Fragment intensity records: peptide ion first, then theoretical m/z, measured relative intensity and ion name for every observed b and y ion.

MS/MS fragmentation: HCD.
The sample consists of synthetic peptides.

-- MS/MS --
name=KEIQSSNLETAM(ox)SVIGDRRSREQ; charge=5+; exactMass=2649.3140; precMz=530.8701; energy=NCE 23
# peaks
mz=147.076, intensity=13, ann=y1+
mz=250.147, intensity=4, ann=b4++
mz=277.823, intensity=6, ann=y6+++
mz=371.229, intensity=6, ann=b3+
mz=394.201, intensity=5, ann=b7++
mz=416.231, intensity=4, ann=y6++
mz=450.743, intensity=7, ann=b8++
mz=483.912, intensity=5, ann=y12+++
mz=499.287, intensity=9, ann=b4+
mz=502.255, intensity=1, ann=y8++
mz=507.591, intensity=13, ann=y13+++
mz=515.264, intensity=5, ann=b9++
mz=541.274, intensity=100, ann=y14+++
mz=584.288, intensity=92, ann=y15+++
mz=586.320, intensity=9, ann=b5+
mz=601.307, intensity=2, ann=b11++
mz=621.983, intensity=35, ann=y16+++
mz=659.330, intensity=2, ann=b18+++
mz=659.997, intensity=47, ann=y17+++
mz=673.352, intensity=5, ann=b6+
mz=689.008, intensity=8, ann=y18+++
mz=718.019, intensity=6, ann=y19+++
mz=718.340, intensity=6, ann=b13++
mz=787.394, intensity=18, ann=b7+
mz=900.479, intensity=4, ann=b8+

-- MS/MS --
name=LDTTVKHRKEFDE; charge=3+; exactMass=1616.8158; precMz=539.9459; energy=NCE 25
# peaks
mz=148.060, intensity=31, ann=y1+
mz=229.118, intensity=31, ann=b2+
mz=644.836, intensity=15, ann=y10++
mz=695.360, intensity=100, ann=y11++
mz=735.889, intensity=23, ann=b12++
mz=752.873, intensity=77, ann=y12++

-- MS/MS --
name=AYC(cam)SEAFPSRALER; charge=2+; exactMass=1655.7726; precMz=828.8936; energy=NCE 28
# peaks
mz=175.119, intensity=100, ann=y1+
mz=235.108, intensity=13, ann=b2+
mz=304.162, intensity=8, ann=y2+
mz=395.138, intensity=18, ann=b3+
mz=414.738, intensity=5, ann=y7++
mz=488.283, intensity=28, ann=y4+
mz=523.791, intensity=92, ann=y9++
mz=588.312, intensity=10, ann=y10++
mz=611.213, intensity=8, ann=b5+
mz=631.828, intensity=13, ann=y11++
mz=682.250, intensity=18, ann=b6+
mz=711.843, intensity=18, ann=y12++
mz=793.375, intensity=10, ann=y13++
mz=1169.504, intensity=8, ann=b10+
mz=1353.626, intensity=10, ann=b12+
mz=1482.668, intensity=69, ann=b13+

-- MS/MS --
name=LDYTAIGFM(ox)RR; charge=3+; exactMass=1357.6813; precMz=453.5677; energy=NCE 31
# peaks
mz=175.119, intensity=19, ann=y1+
mz=229.118, intensity=22, ann=b2+
mz=341.676, intensity=3, ann=y5++
mz=392.182, intensity=1, ann=b3+
mz=398.218, intensity=5, ann=y6++
mz=433.737, intensity=18, ann=y7++
mz=484.261, intensity=34, ann=y8++
mz=565.792, intensity=100, ann=y9++
mz=623.306, intensity=84, ann=y10++
mz=682.345, intensity=2, ann=y5+

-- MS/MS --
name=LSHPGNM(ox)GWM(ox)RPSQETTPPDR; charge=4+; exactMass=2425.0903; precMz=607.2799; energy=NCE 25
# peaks
mz=175.119, intensity=10, ann=y1+
mz=201.123, intensity=2, ann=b2+
mz=242.629, intensity=31, ann=y4++
mz=293.153, intensity=5, ann=y5++
mz=338.182, intensity=12, ann=b3+
mz=377.171, intensity=2, ann=b7++
mz=387.199, intensity=14, ann=y3+
mz=405.682, intensity=5, ann=b8++
mz=484.251, intensity=100, ann=y4+
mz=498.721, intensity=7, ann=b9++
mz=564.270, intensity=5, ann=y10++
mz=580.924, intensity=12, ann=b15+++
mz=585.299, intensity=33, ann=y5+
mz=606.299, intensity=2, ann=b6+
mz=614.607, intensity=7, ann=b16+++
mz=650.290, intensity=2, ann=b11++
mz=686.347, intensity=12, ann=y6+
mz=696.979, intensity=2, ann=y18+++
mz=712.991, intensity=2, ann=b19+++
mz=715.838, intensity=12, ann=y12++
mz=742.332, intensity=5, ann=b13++
mz=806.361, intensity=14, ann=b14++
mz=808.878, intensity=5, ann=y13++
mz=810.356, intensity=2, ann=b8+
mz=815.389, intensity=7, ann=y7+
mz=837.389, intensity=5, ann=y14++
mz=870.883, intensity=26, ann=b15++
mz=921.406, intensity=12, ann=b16++
mz=971.930, intensity=12, ann=b17++

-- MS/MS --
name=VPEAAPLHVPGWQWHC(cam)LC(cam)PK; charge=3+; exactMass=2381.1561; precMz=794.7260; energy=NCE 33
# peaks
mz=147.113, intensity=25, ann=y1+
mz=197.128, intensity=33, ann=b2+
mz=244.166, intensity=71, ann=y2+
mz=326.171, intensity=24, ann=b3+
mz=397.208, intensity=19, ann=b4+
mz=404.196, intensity=34, ann=y3+
mz=408.224, intensity=38, ann=b8++
mz=468.245, intensity=23, ann=b5+
mz=517.280, intensity=8, ann=y4+
mz=677.311, intensity=53, ann=y5+
mz=678.382, intensity=8, ann=b7+
mz=686.308, intensity=16, ann=y10++
mz=734.834, intensity=99, ann=y11++
mz=784.368, intensity=22, ann=y12++
mz=814.370, intensity=59, ann=y6+
mz=815.441, intensity=51, ann=b8+
mz=852.898, intensity=17, ann=y13++
mz=914.509, intensity=17, ann=b9+
mz=957.966, intensity=46, ann=y15++
mz=993.485, intensity=9, ann=y16++
mz=1000.449, intensity=37, ann=y7+
mz=1029.003, intensity=21, ann=y17++
mz=1093.525, intensity=12, ann=y18++
mz=1128.508, intensity=18, ann=y8+
mz=1371.609, intensity=7, ann=y10+
mz=1468.661, intensity=100, ann=y11+

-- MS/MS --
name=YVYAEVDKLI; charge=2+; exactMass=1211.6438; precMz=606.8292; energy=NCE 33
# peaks
mz=132.102, intensity=19, ann=y1+
mz=245.186, intensity=10, ann=y2+
mz=263.139, intensity=100, ann=b2+
mz=373.281, intensity=22, ann=y3+
mz=426.202, intensity=18, ann=b3+
mz=475.763, intensity=2, ann=y8++
mz=488.308, intensity=19, ann=y4+
mz=497.239, intensity=6, ann=b4+
mz=587.376, intensity=15, ann=y5+
mz=626.282, intensity=9, ann=b5+
mz=716.419, intensity=21, ann=y6+
mz=725.350, intensity=5, ann=b6+
mz=787.456, intensity=22, ann=y7+
mz=840.377, intensity=3, ann=b7+
mz=950.519, intensity=45, ann=y8+
mz=968.472, intensity=2, ann=b8+
mz=1049.588, intensity=4, ann=y9+
mz=1081.556, intensity=6, ann=b9+

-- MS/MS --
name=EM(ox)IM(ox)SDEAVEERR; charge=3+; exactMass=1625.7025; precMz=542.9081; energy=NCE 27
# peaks
mz=166.114, intensity=3, ann=y2++
mz=175.119, intensity=2, ann=y1+
mz=230.635, intensity=2, ann=y3++
mz=277.085, intensity=9, ann=b2+
mz=331.220, intensity=3, ann=y2+
mz=380.209, intensity=5, ann=y6++
mz=390.169, intensity=2, ann=b3+
mz=444.730, intensity=11, ann=y7++
mz=460.263, intensity=1, ann=y3+
mz=502.244, intensity=12, ann=y8++
mz=545.760, intensity=96, ann=y9++
mz=619.278, intensity=100, ann=y10++
mz=675.820, intensity=92, ann=y11++
mz=749.337, intensity=2, ann=y12++

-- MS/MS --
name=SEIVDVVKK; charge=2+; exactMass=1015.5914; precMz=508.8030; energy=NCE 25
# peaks
mz=147.113, intensity=11, ann=y1+
mz=217.082, intensity=100, ann=b2+
mz=275.208, intensity=9, ann=y2+
mz=330.166, intensity=36, ann=b3+
mz=374.276, intensity=5, ann=y3+
mz=400.766, intensity=48, ann=y7++
mz=429.234, intensity=6, ann=b4+
mz=465.287, intensity=9, ann=y8++
mz=473.345, intensity=11, ann=y4+
mz=544.261, intensity=5, ann=b5+
mz=588.372, intensity=33, ann=y5+
mz=643.330, intensity=5, ann=b6+
mz=687.440, intensity=60, ann=y6+
mz=742.398, intensity=3, ann=b7+
mz=800.524, intensity=60, ann=y7+

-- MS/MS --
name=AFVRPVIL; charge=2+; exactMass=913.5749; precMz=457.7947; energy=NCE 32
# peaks
mz=132.102, intensity=56, ann=y1+
mz=219.113, intensity=10, ann=b2+
mz=245.186, intensity=14, ann=y2+
mz=286.171, intensity=14, ann=b5++
mz=474.282, intensity=16, ann=b4+
mz=571.335, intensity=3, ann=b5+
mz=597.408, intensity=11, ann=y5+
mz=670.404, intensity=100, ann=b6+
mz=696.477, intensity=52, ann=y6+
mz=783.488, intensity=43, ann=b7+
mz=843.545, intensity=6, ann=y7+

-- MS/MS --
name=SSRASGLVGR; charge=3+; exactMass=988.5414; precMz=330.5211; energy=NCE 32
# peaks
mz=166.108, intensity=2, ann=y3++
mz=175.071, intensity=2, ann=b2+
mz=175.119, intensity=38, ann=y1+
mz=232.140, intensity=67, ann=y2+
mz=331.172, intensity=10, ann=b3+
mz=331.209, intensity=100, ann=y3+
mz=402.210, intensity=4, ann=b4+
mz=408.246, intensity=3, ann=y8++
mz=444.293, intensity=6, ann=y4+
mz=451.762, intensity=12, ann=y9++
mz=489.242, intensity=7, ann=b5+
mz=501.314, intensity=7, ann=y5+
mz=546.263, intensity=61, ann=b6+
mz=588.346, intensity=4, ann=y6+
mz=659.347, intensity=12, ann=b7+

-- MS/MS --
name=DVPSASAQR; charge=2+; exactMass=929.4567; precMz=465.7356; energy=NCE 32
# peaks
mz=175.119, intensity=8, ann=y1+
mz=215.103, intensity=6, ann=b2+
mz=303.178, intensity=2, ann=y2+
mz=358.688, intensity=69, ann=y7++
mz=374.215, intensity=4, ann=y3+
mz=461.247, intensity=20, ann=y4+
mz=532.284, intensity=47, ann=y5+
mz=619.316, intensity=100, ann=y6+
mz=716.369, intensity=65, ann=y7+

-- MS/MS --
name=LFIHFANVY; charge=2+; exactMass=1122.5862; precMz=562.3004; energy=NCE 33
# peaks
mz=182.081, intensity=97, ann=y1+
mz=261.160, intensity=11, ann=b2+
mz=281.150, intensity=21, ann=y2+
mz=422.229, intensity=7, ann=b7++
mz=511.303, intensity=29, ann=b4+
mz=658.371, intensity=30, ann=b5+
mz=729.408, intensity=40, ann=b6+
mz=843.451, intensity=100, ann=b7+
mz=863.441, intensity=6, ann=y7+
mz=942.520, intensity=32, ann=b8+
mz=1010.509, intensity=4, ann=y8+

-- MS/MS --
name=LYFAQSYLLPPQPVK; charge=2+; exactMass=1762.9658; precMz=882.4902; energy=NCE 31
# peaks
mz=147.113, intensity=5, ann=y1+
mz=277.155, intensity=21, ann=b2+
mz=343.234, intensity=13, ann=y3+
mz=424.223, intensity=11, ann=b3+
mz=495.260, intensity=2, ann=b4+
mz=568.345, intensity=6, ann=y5+
mz=623.319, intensity=2, ann=b5+
mz=665.398, intensity=100, ann=y6+
mz=710.351, intensity=1, ann=b6+
mz=778.482, intensity=12, ann=y7+
mz=873.414, intensity=4, ann=b7+
mz=891.566, intensity=9, ann=y8+
mz=986.498, intensity=1, ann=b8+
mz=1054.630, intensity=7, ann=y9+
mz=1141.662, intensity=12, ann=y10+
mz=1269.720, intensity=4, ann=y11+
mz=1340.757, intensity=3, ann=y12+